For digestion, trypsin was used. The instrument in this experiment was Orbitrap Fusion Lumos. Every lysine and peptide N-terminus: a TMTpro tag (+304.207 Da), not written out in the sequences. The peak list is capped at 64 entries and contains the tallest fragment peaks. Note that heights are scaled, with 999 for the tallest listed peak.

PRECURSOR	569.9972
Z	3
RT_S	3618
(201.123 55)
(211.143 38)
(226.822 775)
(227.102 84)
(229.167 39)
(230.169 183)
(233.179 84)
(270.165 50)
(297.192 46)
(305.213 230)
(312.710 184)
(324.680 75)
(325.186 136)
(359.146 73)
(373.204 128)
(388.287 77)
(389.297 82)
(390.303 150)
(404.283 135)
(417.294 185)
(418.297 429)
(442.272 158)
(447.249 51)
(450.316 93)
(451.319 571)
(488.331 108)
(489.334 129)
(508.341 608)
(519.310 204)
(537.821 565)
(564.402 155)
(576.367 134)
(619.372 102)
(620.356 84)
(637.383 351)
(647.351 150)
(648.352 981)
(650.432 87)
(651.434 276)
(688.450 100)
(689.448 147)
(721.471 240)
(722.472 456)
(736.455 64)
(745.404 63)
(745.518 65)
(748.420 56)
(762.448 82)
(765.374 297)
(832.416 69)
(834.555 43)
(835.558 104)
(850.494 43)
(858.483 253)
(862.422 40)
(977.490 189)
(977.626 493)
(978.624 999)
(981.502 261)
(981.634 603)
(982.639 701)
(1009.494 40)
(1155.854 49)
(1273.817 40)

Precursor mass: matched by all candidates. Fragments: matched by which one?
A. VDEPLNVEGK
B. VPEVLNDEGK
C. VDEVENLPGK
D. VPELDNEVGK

A = VDEPLNVEGK.

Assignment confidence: high
Identified fragments:
cleaved tag	305.213
internal-PLN	325.186
b1+	404.283
y1+	451.319
y2+	508.341
b2+	519.310
y3-H2O+	619.372
a3+	620.356
y3+	637.383
b3+	648.352
y4+	736.455
b4+	745.404
y5+	850.494
b5+	858.483